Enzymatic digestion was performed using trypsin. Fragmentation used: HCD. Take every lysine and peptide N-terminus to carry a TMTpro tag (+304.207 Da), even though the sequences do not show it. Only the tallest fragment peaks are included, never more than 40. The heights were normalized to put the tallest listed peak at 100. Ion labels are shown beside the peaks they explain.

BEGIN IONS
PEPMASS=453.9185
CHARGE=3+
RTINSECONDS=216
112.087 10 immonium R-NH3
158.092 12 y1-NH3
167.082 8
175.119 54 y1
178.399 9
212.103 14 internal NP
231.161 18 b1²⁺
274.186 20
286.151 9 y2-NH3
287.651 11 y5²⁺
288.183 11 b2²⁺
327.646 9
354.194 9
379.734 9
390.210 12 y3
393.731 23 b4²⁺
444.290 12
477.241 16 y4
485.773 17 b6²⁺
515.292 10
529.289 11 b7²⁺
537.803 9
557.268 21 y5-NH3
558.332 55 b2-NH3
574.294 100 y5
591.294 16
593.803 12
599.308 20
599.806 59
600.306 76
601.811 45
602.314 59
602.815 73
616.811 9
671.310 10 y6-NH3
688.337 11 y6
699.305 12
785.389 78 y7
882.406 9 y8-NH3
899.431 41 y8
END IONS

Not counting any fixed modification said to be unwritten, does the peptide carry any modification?
No.

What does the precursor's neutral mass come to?
The expression (m/z − 1.00728) × 3 evaluates to 1358.734 Da.

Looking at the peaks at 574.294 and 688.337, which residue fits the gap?
Gap of 114.043 observed, consistent with residue mass 114.043 for asparagine (N).

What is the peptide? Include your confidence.
RNPNPSSQR (prob. 99%)

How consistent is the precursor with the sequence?
Theory gives m/z 453.9186; the error is then -0.2 ppm.